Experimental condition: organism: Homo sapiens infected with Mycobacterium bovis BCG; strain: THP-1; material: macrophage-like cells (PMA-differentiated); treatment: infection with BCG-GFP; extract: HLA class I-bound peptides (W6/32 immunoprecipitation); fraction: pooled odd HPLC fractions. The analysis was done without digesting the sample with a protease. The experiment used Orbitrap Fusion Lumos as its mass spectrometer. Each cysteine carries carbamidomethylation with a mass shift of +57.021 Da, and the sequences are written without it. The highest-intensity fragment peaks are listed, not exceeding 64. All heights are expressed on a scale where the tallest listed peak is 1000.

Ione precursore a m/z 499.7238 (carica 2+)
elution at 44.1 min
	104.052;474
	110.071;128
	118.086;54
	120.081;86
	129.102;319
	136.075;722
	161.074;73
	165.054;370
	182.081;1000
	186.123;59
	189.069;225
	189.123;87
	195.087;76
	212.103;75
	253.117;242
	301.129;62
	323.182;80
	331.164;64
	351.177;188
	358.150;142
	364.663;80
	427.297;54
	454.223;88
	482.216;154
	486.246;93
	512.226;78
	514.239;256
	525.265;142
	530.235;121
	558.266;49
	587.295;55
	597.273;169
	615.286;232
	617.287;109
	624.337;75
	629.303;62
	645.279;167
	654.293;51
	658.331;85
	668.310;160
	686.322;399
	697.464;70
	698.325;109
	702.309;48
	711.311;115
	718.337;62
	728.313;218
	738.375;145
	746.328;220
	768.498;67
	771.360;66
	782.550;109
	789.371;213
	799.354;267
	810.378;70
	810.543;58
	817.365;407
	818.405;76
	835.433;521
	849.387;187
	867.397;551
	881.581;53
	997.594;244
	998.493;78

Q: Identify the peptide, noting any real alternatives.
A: MGVGHYTAY (0.99)

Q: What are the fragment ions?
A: [(104.052, "Imm-M"), (110.071, "Imm-H"), (136.075, "Imm-Y"), (161.074, "a2"), (182.081, "y1"), (189.069, "b2"), (195.087, "internal GH"), (253.117, "y2"), (301.129, "internal HY"), (351.177, "internal GVGH"), (358.150, "internal GHY"), (364.663, "b7-H2O++"), (454.223, "a5"), (482.216, "b5"), (617.287, "a6"), (645.279, "b6"), (711.311, "y6"), (718.337, "a7"), (728.313, "b7-H2O"), (746.328, "b7"), (789.371, "a8"), (799.354, "b8-H2O"), (810.378, "y7"), (817.365, "b8"), (849.387, "y8-H2O"), (867.397, "y8")]
Probable second peptide in the scan: YPNVGKSSF [z=2] - y5 525.265, y6 624.337, y7 738.375, y8 835.433